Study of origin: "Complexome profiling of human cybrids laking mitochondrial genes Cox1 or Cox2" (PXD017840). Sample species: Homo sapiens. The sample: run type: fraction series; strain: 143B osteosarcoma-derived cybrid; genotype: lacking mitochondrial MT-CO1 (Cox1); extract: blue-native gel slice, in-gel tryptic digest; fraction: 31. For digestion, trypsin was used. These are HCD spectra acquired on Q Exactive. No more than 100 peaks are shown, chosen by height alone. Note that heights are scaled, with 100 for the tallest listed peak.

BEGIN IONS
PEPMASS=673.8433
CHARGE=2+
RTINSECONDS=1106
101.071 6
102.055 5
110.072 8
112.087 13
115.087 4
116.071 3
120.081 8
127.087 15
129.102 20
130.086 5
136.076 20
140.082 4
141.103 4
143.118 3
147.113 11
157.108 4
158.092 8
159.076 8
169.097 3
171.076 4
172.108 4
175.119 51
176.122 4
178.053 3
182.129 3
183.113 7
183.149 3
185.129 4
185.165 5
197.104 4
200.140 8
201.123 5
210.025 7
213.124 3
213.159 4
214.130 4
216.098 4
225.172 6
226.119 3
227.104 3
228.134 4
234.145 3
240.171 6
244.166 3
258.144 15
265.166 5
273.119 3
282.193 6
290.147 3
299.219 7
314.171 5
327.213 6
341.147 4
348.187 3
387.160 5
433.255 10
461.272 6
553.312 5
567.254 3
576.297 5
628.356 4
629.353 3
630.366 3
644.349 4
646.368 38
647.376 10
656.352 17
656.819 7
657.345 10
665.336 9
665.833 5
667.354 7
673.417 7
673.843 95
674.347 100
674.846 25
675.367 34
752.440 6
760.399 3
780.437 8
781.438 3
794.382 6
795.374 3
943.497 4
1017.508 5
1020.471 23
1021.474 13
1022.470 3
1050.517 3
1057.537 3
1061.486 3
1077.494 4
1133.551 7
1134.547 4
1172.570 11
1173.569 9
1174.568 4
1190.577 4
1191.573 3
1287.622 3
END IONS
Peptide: (cam)-RLPENLYNDR
Match confidence: fairly high
Molecular formula: C57H91N19O19; Monoisotopic mass: 1345.6739 Da; Explained intensity: 54%; From protein: Cytochrome b-c1 complex subunit 7 (UQCRB, P14927); Position in protein: 50-59; Taxon: Homo sapiens; Measured neutral mass: 1345.672 Da
Assigned peaks: [(175.119, "y1"), (290.147, "y2"), (567.254, "y4"), (794.382, "y6"), (1020.471, "y8"), (1133.551, "y9"), (214.130, "b1"), (327.213, "b2"), (553.312, "b4"), (667.354, "b5"), (780.437, "b6"), (943.497, "b7"), (1057.537, "b8"), (1172.570, "b9"), (157.108, "y1-H2O"), (158.092, "y1-NH3"), (273.119, "y2-NH3"), (387.160, "y3-NH3"), (299.219, "a2"), (752.440, "a6"), (665.336, "parent-NH3^2"), (673.843, "parent^2"), (341.147, "internal-PEN"), (102.055, "immonium E"), (112.087, "immonium R-NH3"), (136.076, "immonium Y"), (176.122, "y1 M+1"), (665.833, "parent-NH3^2 M+1"), (674.347, "parent^2 M+1"), (674.846, "parent^2 M+2"), (781.438, "b6 M+1"), (1021.474, "y8 M+1"), (1022.470, "y8 M+2"), (1134.547, "y9 M+1"), (1173.569, "b9 M+1"), (1174.568, "b9 M+2")]